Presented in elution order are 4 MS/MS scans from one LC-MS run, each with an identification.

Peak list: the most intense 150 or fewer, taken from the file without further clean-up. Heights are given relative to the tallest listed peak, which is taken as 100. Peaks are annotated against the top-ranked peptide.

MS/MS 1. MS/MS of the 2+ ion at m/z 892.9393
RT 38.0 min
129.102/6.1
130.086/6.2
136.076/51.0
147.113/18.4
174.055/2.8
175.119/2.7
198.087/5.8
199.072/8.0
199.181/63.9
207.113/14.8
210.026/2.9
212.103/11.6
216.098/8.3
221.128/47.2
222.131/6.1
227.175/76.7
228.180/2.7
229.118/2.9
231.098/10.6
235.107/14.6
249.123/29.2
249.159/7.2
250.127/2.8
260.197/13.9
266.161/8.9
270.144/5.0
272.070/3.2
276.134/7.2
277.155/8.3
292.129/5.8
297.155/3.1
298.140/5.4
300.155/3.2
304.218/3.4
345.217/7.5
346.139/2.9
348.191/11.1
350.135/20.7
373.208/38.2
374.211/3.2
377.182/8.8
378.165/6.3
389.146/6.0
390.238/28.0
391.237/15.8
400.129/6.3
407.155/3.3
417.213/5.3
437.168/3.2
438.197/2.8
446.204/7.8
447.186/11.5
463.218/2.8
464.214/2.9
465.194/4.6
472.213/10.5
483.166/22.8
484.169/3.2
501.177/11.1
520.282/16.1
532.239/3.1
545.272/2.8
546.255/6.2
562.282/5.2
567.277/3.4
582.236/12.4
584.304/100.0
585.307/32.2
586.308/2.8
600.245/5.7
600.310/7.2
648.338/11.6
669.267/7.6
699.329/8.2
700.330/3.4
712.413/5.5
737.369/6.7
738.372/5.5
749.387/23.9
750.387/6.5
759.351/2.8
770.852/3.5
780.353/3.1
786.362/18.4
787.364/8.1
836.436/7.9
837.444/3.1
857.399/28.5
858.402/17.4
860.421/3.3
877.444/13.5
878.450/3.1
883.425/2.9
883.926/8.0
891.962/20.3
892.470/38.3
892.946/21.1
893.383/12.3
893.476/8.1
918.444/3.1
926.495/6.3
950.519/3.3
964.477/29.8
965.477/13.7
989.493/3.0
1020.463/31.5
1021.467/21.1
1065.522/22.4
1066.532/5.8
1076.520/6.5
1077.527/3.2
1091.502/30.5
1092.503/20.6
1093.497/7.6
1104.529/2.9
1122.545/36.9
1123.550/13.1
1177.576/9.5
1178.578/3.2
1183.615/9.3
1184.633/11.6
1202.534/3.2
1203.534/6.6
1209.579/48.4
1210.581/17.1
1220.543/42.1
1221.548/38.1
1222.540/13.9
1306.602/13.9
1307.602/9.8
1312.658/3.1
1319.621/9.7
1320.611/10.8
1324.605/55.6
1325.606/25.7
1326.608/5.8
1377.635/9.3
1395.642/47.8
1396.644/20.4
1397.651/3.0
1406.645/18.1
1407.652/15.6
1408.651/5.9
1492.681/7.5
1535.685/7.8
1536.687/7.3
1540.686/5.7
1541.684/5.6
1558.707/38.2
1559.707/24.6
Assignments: 147.11 is y1 +K, 260.20 is y2 +L, 520.28 is y4 +EM, 648.34 is y5 +Q, 749.39 is y6 +T, 877.44 is y7 +Q, 964.48 is y8 +S, 1065.52 is y9 +T, 1122.55 is y10 +G, 1209.58 is y11 +S, 1324.61 is y12 +D, 1395.64 is y13 +A, 1558.71 is y14 +Y, 227.18 is b2 +IL, 390.24 is b3 +Y, 129.10 is y1-H2O, 130.09 is y1-NH3, 860.42 is y7-NH3, 1104.53 is y10-H2O, 1306.60 is y12-H2O, 1540.69 is y14-H2O, 770.85 is y14-H2O²⁺, 199.18 is a2, 892.95 is precursor²⁺, 198.09 is SQ-H2O internal, 207.11 is YA-CO internal, 216.10 is SQ internal, 235.11 is YA internal, 249.16 is LY-CO internal, 277.16 is LY internal, 348.19 is LYA internal, 350.14 is YAD internal, 389.15 is QEM internal, 437.17 is YADS internal, 463.22 is LYAD internal, 136.08 is imm Y, 228.18 is b2+i, 750.39 is y6+i, 878.45 is y7+i, 965.48 is y8+i, 1066.53 is y9+i, 1123.55 is y10+i, 1210.58 is y11+i, 1307.60 is y12-H2O+i, 1325.61 is y12+i, 1326.61 is y12+2i, 1396.64 is y13+i, 1397.65 is y13+2i, 1541.68 is y14-H2O+i, 1559.71 is y14+i
Leading candidate: ILYADSGTSQTQEMLK 0.99
Modified residues: none | Molecular formula: C76H125N19O28S | Monoisotopic mass: 1783.8662 Da

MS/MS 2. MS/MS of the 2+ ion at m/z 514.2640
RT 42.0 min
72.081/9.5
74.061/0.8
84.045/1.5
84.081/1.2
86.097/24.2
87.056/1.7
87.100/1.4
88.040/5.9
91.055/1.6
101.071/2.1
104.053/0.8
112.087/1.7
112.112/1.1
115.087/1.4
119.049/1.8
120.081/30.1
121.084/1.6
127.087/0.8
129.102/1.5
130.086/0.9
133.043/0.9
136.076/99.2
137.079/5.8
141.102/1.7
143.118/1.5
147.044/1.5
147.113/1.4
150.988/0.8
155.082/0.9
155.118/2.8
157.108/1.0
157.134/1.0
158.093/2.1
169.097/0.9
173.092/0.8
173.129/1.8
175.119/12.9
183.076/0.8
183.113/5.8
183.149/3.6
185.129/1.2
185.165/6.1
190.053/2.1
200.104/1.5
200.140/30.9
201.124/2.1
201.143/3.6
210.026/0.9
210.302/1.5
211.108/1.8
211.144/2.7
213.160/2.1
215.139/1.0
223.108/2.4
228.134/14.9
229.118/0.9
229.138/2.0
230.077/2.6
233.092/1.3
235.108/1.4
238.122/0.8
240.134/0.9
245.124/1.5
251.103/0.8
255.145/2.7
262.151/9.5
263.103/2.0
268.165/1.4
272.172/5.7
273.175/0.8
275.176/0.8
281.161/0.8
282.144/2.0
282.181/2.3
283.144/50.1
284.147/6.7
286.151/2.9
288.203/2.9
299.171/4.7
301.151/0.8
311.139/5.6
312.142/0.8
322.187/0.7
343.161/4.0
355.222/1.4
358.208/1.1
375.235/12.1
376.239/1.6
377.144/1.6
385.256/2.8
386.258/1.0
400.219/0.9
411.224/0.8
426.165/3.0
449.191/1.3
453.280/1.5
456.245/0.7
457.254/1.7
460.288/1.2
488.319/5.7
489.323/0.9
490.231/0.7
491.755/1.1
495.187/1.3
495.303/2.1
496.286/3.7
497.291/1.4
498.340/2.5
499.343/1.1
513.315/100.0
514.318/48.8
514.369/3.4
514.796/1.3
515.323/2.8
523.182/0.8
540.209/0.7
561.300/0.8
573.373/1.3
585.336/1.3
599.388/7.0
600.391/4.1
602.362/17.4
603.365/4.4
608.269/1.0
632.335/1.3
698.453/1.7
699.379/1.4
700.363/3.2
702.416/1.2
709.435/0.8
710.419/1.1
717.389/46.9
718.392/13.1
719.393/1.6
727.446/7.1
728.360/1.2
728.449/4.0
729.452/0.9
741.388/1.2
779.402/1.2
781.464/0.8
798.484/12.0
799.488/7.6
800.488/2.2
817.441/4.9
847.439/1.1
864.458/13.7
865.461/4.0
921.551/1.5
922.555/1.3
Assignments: 175.12 is y1 +R, 262.15 is y2 +S, 375.24 is y3 +I, 488.32 is y4 +L, 602.36 is y5 +N, 717.39 is y6 +D, 864.46 is y7 +F, 311.14 is b2 +YF, 426.17 is b3 +D, 540.21 is b4 +N, 157.11 is y1-H2O, 158.09 is y1-NH3, 245.12 is y2-NH3, 358.21 is y3-NH3, 585.34 is y5-NH3, 699.38 is y6-H2O, 700.36 is y6-NH3, 847.44 is y7-NH3, 523.18 is b4-NH3, 283.14 is a2, 173.13 is IS-CO internal, 183.11 is IS-H2O internal, 201.12 is IS internal, 230.08 is DN internal, 235.11 is FD-CO internal, 263.10 is FD internal, 343.16 is DNL internal, 377.14 is FDN internal, 456.25 is DNLI internal, 490.23 is FDNL internal, 86.10 is imm L/I, 87.06 is imm N, 88.04 is imm D, 112.09 is imm R-NH3, 120.08 is imm F, 136.08 is imm Y, 87.10 is imm L/I+i, 121.08 is imm F+i, 137.08 is imm Y+i, 284.15 is a2+i, 312.14 is b2+i, 376.24 is y3+i, 489.32 is y4+i, 603.37 is y5+i, 718.39 is y6+i, 719.39 is y6+2i, 865.46 is y7+i
Leading candidate: YFDNLISR 0.99
Modified residues: none | Molecular formula: C47H70N12O14 | Monoisotopic mass: 1026.5134 Da
Likely interfering peptide: NLAQTLLPR, 2+, precursor 513.31. Ions: 228.13 is b2, 272.17 is y2, 299.17 is b3, 385.26 is y3, 498.34 is y4, 599.39 is y5, 727.45 is y6, 798.48 is y7

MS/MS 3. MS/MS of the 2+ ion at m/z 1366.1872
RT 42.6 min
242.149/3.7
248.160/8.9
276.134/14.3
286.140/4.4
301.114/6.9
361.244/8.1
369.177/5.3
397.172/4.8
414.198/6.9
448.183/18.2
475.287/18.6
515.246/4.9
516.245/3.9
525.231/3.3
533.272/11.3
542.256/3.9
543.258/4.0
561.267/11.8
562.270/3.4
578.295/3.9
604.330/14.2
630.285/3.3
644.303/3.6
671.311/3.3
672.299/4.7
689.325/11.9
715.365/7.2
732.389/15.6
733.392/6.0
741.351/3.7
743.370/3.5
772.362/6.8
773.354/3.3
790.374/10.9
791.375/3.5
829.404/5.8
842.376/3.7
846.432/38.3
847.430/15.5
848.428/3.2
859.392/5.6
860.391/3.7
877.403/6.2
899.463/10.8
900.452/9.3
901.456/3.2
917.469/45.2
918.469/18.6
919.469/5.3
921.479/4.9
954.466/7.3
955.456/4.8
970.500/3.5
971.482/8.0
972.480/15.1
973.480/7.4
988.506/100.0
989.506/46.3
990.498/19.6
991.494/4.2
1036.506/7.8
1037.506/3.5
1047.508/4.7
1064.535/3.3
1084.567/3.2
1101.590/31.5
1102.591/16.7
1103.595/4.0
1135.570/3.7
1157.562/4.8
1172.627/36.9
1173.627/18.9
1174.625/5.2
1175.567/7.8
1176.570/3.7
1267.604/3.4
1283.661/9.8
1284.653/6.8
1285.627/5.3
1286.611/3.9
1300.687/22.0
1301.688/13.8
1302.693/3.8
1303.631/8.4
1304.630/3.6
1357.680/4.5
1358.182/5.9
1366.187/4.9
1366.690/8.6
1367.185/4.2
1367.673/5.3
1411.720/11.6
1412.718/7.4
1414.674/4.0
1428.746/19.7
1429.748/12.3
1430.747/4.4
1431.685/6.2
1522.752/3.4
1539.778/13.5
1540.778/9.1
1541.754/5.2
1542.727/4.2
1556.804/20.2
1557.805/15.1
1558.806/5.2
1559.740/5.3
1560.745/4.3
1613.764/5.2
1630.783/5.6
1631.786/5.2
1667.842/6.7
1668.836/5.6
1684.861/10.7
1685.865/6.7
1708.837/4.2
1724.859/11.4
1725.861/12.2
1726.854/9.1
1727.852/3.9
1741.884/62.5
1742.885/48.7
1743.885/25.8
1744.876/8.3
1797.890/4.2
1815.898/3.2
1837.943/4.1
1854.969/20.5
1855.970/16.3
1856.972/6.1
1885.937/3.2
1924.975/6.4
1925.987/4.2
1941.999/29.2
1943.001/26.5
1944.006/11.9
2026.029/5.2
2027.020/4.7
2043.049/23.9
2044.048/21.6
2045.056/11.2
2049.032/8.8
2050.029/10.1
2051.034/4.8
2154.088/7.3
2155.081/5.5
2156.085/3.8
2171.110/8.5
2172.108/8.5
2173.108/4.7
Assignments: 248.16 is y2 +TK, 361.24 is y3 +L, 475.29 is y4 +N, 604.33 is y5 +E, 732.39 is y6 +Q, 846.43 is y7 +N, 917.47 is y8 +A, 988.51 is y9 +A, 1101.59 is y10 +I, 1172.63 is y11 +A, 1300.69 is y12 +Q, 1428.75 is y13 +Q, 1556.80 is y14 +Q, 1684.86 is y15 +Q, 1741.88 is y16 +G, 1854.97 is y17 +L, 1942.00 is y18 +S, 2043.05 is y19 +T, 2171.11 is y20 +Q, 276.13 is b2 +FQ, 448.18 is b4 +GD, 561.27 is b5 +I, 689.33 is b6 +Q, 790.37 is b7 +T, 877.40 is b8 +S, 1047.51 is b10 +LG, 1175.57 is b11 +Q, 1303.63 is b12 +Q, 1431.69 is b13 +Q, 1559.74 is b14 +Q, 1630.78 is b15 +A, 1885.94 is b18 +IAA, 715.37 is y6-NH3, 829.40 is y7-NH3, 899.46 is y8-H2O, 970.50 is y9-H2O, 971.48 is y9-NH3, 1084.57 is y10-NH3, 1283.66 is y12-NH3, 1411.72 is y13-NH3, 1539.78 is y14-NH3, 1667.84 is y15-NH3, 1724.86 is y16-NH3, 1837.94 is y17-NH3, 1924.98 is y18-NH3, 2026.03 is y19-NH3, 2154.09 is y20-NH3, 543.26 is b5-H2O, 671.31 is b6-H2O, 672.30 is b6-NH3, 772.36 is b7-H2O, 773.35 is b7-NH3, 859.39 is b8-H2O, 972.48 is b9-H2O, 1157.56 is b11-H2O, 1285.63 is b12-H2O, 1286.61 is b12-NH3, 1542.73 is b14-NH3, 1613.76 is b15-NH3, 1797.89 is b17-NH3, 533.27 is a5, 1357.68 is precursor-NH3²⁺, 1366.19 is precursor²⁺, 242.15 is IQ internal, 286.14 is GDI internal, 301.11 is QGD internal, 414.20 is QGDI internal, 562.27 is b5+i, 733.39 is y6+i, 791.38 is b7+i, 847.43 is y7+i, 848.43 is y7+2i, 860.39 is b8-H2O+i, 918.47 is y8+i, 919.47 is y8+2i, 973.48 is b9-H2O+i, 989.51 is y9+i, 1102.59 is y10+i, 1103.60 is y10+2i, 1173.63 is y11+i, 1174.63 is y11+2i, 1176.57 is b11+i, 1301.69 is y12+i, 1302.69 is y12+2i, 1304.63 is b12+i, 1358.18 is precursor-NH3²⁺+i, 1366.69 is precursor²⁺+i, 1367.19 is precursor²⁺+2i, 1412.72 is y13-NH3+i, 1429.75 is y13+i, 1430.75 is y13+2i, 1540.78 is y14-NH3+i, 1557.81 is y14+i, 1558.81 is y14+2i, 1560.75 is b14+i, 1631.79 is b15+i, 1668.84 is y15-NH3+i, 1685.87 is y15+i, 1725.86 is y16-NH3+i, 1726.85 is y16-NH3+2i, 1727.85 is y16-NH3+3i, 1742.89 is y16+i, 1743.89 is y16+2i, 1744.88 is y16+3i, 1855.97 is y17+i, 1856.97 is y17+2i, 1925.99 is y18-NH3+i, 1943.00 is y18+i, 1944.01 is y18+2i, 2027.02 is y19-NH3+i, 2044.05 is y19+i, 2045.06 is y19+2i, 2155.08 is y20-NH3+i, 2156.09 is y20-NH3+2i, 2172.11 is y20+i, 2173.11 is y20+2i
Leading candidate: FQGDIQTSLGQQQQAIAANQENLTK 0.99
Modified residues: none | Molecular formula: C115H187N35O42 | Monoisotopic mass: 2730.3573 Da

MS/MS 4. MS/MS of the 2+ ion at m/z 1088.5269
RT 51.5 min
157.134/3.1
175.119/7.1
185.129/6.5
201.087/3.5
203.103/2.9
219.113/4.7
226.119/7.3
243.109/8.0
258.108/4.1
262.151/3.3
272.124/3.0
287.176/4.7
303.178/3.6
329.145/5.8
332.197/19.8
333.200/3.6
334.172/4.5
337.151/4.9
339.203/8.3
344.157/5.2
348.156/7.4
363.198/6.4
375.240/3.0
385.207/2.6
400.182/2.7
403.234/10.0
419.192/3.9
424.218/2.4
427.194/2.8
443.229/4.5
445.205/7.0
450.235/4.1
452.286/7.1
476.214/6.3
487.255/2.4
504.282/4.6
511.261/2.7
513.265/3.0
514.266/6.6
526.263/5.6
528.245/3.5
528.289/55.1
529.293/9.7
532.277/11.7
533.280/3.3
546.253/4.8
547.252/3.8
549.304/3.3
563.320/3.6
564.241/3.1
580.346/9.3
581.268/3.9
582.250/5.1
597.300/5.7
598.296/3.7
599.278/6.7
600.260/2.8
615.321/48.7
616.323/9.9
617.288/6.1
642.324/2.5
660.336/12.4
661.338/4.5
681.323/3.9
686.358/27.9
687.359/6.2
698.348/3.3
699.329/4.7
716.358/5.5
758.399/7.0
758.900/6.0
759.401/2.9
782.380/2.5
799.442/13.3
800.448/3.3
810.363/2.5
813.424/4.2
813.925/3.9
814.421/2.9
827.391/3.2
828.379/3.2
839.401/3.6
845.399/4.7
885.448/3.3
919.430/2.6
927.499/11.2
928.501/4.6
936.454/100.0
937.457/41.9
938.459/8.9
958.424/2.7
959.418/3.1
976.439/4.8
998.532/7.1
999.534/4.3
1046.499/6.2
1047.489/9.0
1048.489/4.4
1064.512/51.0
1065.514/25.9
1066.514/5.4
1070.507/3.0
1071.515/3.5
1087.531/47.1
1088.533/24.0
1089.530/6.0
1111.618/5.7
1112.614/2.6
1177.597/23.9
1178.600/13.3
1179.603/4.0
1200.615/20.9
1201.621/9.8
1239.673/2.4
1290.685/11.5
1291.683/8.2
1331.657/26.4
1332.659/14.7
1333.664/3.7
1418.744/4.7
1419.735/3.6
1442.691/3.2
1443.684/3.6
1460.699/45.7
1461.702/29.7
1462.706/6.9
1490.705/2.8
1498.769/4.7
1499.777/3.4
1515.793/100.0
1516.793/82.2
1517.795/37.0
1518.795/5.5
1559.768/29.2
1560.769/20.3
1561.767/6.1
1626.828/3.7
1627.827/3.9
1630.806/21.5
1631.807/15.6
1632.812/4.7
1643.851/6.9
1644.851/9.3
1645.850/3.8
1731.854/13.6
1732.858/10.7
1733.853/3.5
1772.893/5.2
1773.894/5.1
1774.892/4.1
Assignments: 175.12 is y1 +R, 303.18 is y2 +Q, 528.29 is y4 +PQ, 615.32 is y5 +S, 686.36 is y6 +A, 799.44 is y7 +L, 927.50 is y8 +Q, 1200.62 is y10 +IC(cam), 1331.66 is y11 +M, 1460.70 is y12 +E, 1559.77 is y13 +V, 1630.81 is y14 +A, 1731.85 is y15 +T, 203.10 is b2 +TT, 445.21 is b4 +NQ, 546.25 is b5 +T, 617.29 is b6 +A, 716.36 is b7 +V, 845.40 is b8 +E, 976.44 is b9 +M, 1490.71 is b13, 511.26 is y4-NH3, 598.30 is y5-NH3, 1070.51 is y9-NH3, 1442.69 is y12-H2O, 1443.68 is y12-NH3, 427.19 is b4-H2O, 528.25 is b5-H2O, 599.28 is b6-H2O, 600.26 is b6-NH3, 698.35 is b7-H2O, 699.33 is b7-NH3, 827.39 is b8-H2O, 828.38 is b8-NH3, 958.42 is b9-H2O, 959.42 is b9-NH3, 1071.52 is b10-H2O, 1462.71 is a13, 1088.53 is precursor²⁺, 157.13 is LA-CO internal, 185.13 is LA internal, 226.12 is PQ internal, 243.11 is NQ internal, 344.16 is TNQ internal, 529.29 is y4+i, 616.32 is y5+i, 687.36 is y6+i, 800.45 is y7+i, 928.50 is y8+i, 1201.62 is y10+i, 1332.66 is y11+i, 1333.66 is y11+2i, 1461.70 is y12+i, 1560.77 is y13+i, 1561.77 is y13+2i, 1631.81 is y14+i, 1632.81 is y14+2i, 1732.86 is y15+i, 1733.85 is y15+2i
Leading candidate: TTNQTAVEMIC(cam)QLASPQQR 0.99
Modified residues: carbamidomethylation on C11 | Molecular formula: C88H150N28O32S2 | Monoisotopic mass: 2175.0412 Da

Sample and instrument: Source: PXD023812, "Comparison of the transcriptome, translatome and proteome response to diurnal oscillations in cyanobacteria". Species: Synechocystis sp. PCC 6803 substr. GT-I. The digestion used trypsin. MS instrument: Q Exactive HF | fragmentation: HCD.